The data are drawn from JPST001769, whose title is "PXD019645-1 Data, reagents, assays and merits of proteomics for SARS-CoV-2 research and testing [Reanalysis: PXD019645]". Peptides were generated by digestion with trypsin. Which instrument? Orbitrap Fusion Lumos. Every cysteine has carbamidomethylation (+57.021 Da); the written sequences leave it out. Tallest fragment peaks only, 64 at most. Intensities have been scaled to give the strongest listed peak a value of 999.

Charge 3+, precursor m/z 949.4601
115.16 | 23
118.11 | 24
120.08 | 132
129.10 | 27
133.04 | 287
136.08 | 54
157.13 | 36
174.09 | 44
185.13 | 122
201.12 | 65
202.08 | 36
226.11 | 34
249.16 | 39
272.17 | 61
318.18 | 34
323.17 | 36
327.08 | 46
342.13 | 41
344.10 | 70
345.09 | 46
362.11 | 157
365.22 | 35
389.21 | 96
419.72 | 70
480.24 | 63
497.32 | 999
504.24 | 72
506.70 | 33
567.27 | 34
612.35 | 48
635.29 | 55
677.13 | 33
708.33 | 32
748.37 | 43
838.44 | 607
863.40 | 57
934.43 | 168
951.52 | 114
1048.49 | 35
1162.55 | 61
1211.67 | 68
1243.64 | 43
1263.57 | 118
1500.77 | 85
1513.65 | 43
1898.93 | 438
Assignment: NSCPGPLDSSAFLSSDFLLPEDPKPR
Confidence: very likely, 90%
Mods: only the fixed ones
Elemental formula: C125H192N32O42S
Calculated monoisotopic mass: 2845.3593 Da
Bond coverage: 9 of 25
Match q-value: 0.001
Neutral mass: 2845.358 Da
Assignments:
272.17 y2
497.32 y4
249.16 y4++
612.35 y5
838.44 y7
419.72 y7++
951.52 y8
1211.67 y10
1500.77 y13
202.08 b2
362.11 b3
344.10 b3-H2O
345.09 b3-NH3
174.09 a2
201.12 internal LS
342.13 internal PED
365.22 internal PGPL
567.27 internal PEDPK
120.08 immonium F
133.04 immonium C(cam)